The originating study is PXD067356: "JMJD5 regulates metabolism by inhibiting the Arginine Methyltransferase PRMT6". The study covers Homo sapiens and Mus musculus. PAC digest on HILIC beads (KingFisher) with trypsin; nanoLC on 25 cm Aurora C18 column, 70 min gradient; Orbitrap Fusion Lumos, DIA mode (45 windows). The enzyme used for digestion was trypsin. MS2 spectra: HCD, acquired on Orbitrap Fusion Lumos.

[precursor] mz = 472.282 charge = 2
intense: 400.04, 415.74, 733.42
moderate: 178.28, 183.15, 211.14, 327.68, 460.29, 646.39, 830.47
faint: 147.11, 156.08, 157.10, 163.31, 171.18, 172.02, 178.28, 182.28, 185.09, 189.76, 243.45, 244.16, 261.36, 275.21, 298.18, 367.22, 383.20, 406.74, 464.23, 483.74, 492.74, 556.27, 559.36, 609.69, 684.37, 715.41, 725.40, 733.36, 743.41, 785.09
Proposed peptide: LPSSVGQKK 0.99
Modified residues: none | Calculated monoisotopic mass: 942.5498 Da | Share of listed intensity explained: 67% | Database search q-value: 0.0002 | Order not fixed by the main ion series: G6-Q7
Marked peaks: 415.74 y8 2+, 733.42 y7, 830.47 y8, 646.39 y6, 460.29 y4, 183.15 a2, 211.14 b2, 147.11 y1, 185.09 internal-PS, 559.36 y5, 406.74 y8-H2O 2+, 298.18 b3, 715.41 y7-H2O, 275.21 y2, 157.10 internal-VG, 367.22 y7 2+, 556.27 internal-PSSVGQ